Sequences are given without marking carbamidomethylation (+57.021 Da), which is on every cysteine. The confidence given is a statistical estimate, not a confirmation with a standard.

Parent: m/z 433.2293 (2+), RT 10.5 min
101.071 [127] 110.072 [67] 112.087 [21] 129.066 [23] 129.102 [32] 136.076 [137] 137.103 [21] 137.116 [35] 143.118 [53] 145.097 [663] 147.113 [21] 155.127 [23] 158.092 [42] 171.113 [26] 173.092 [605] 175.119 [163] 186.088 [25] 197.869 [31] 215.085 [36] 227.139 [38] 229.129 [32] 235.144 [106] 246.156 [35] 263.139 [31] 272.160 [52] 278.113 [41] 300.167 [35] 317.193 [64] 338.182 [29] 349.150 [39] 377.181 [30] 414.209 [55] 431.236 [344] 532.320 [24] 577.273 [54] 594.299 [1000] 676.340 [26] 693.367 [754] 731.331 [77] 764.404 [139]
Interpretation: TAVYNAAR (firm, 99%)
PTMs: none
Chemical formula: C37H60N12O12
Theoretical neutral mass: 864.4454 Da
Precursor mass error: -1.5 ppm
Intensity explained: 89%
Observed mass: 864.444 Da
Peak assignments: 175.119 y_1; 246.156 y_2; 317.193 y_3; 431.236 y_4; 594.299 y_5; 693.367 y_6; 764.404 y_7; 173.092 b_2; 272.160 b_3; 158.092 y_1-NH3; 229.129 y_2-NH3; 300.167 y_3-NH3; 414.209 y_4-NH3; 577.273 y_5-NH3; 676.340 y_6-NH3; 145.097 a_2; 143.118 int. AV-CO; 171.113 int. AV; 186.088 int. NA; 235.144 int. VY-CO; 263.139 int. VY; 278.113 int. YN; 349.150 int. YNA; 377.181 int. VYN; 112.087 Imm-R-NH3; 136.076 Imm-Y

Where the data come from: The specimen is from Homo sapiens. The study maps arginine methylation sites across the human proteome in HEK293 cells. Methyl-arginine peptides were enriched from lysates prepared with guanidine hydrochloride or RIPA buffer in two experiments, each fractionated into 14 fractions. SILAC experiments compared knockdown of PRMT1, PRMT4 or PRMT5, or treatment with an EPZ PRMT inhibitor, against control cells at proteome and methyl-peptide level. Sample details: strain: HEK293; material: cells; extract: total proteome; method: SILAC labelling; fraction: 03. Proteins were digested with trypsin. Dissociation method: HCD.